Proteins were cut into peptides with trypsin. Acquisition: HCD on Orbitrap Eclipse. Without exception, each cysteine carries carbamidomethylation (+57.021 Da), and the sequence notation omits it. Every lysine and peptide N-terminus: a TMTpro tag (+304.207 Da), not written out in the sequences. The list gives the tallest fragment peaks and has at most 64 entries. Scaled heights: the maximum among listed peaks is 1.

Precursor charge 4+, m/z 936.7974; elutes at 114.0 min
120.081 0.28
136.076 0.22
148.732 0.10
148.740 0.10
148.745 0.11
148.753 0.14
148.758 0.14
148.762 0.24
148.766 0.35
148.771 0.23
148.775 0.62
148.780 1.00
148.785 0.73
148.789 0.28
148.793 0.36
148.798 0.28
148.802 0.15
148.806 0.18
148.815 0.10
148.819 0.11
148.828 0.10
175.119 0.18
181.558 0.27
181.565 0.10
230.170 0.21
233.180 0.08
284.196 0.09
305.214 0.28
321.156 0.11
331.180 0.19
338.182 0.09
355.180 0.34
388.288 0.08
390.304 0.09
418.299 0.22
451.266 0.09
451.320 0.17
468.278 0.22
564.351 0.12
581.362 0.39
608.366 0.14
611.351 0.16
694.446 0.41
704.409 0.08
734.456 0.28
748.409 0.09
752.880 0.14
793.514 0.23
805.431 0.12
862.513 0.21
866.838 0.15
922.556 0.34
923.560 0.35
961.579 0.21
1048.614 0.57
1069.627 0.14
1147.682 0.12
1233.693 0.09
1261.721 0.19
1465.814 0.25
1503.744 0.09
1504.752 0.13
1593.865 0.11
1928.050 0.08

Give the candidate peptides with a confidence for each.
IYKSDGIKGLYQGFNVSVQGIIIYR, probability 99%

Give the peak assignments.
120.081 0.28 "imm F"
136.076 0.22 "imm Y"
148.732 0.10 "unassigned"
148.740 0.10 "unassigned"
148.745 0.11 "unassigned"
148.753 0.14 "unassigned"
148.758 0.14 "unassigned"
148.762 0.24 "unassigned"
148.766 0.35 "unassigned"
148.771 0.23 "unassigned"
148.775 0.62 "unassigned"
148.780 1.00 "unassigned"
148.785 0.73 "unassigned"
148.789 0.28 "unassigned"
148.793 0.36 "unassigned"
148.798 0.28 "unassigned"
148.802 0.15 "unassigned"
148.806 0.18 "unassigned"
148.815 0.10 "unassigned"
148.819 0.11 "unassigned"
148.828 0.10 "unassigned"
175.119 0.18 "y1"
181.558 0.27 "unassigned"
181.565 0.10 "unassigned"
230.170 0.21 "unassigned"
233.180 0.08 "unassigned"
284.196 0.09 "internal-GII"
305.214 0.28 "cleaved tag"
321.156 0.11 "y2-NH3"
331.180 0.19 "unassigned"
338.182 0.09 "y2"
355.180 0.34 "unassigned"
388.288 0.08 "unassigned"
390.304 0.09 "a1"
418.299 0.22 "b1"
451.266 0.09 "y3"
451.320 0.17 "unassigned"
468.278 0.22 "unassigned"
564.351 0.12 "y4"
581.362 0.39 "b2"
608.366 0.14 "b5 2+"
611.351 0.16 "unassigned"
694.446 0.41 "unassigned"
704.409 0.08 "unassigned"
734.456 0.28 "y6"
748.409 0.09 "unassigned"
752.880 0.14 "unassigned"
793.514 0.23 "unassigned"
805.431 0.12 "unassigned"
862.513 0.21 "y7"
866.838 0.15 "unassigned"
922.556 0.34 "unassigned"
923.560 0.35 "unassigned"
961.579 0.21 "y8"
1048.614 0.57 "y9"
1069.627 0.14 "unassigned"
1147.682 0.12 "y10"
1233.693 0.09 "unassigned"
1261.721 0.19 "y11"
1465.814 0.25 "y13"
1503.744 0.09 "unassigned"
1504.752 0.13 "unassigned"
1593.865 0.11 "y14"
1928.050 0.08 "unassigned"

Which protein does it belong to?
ADP/ATP translocase 2 (SLC25A5, P05141), residues 164 to 188.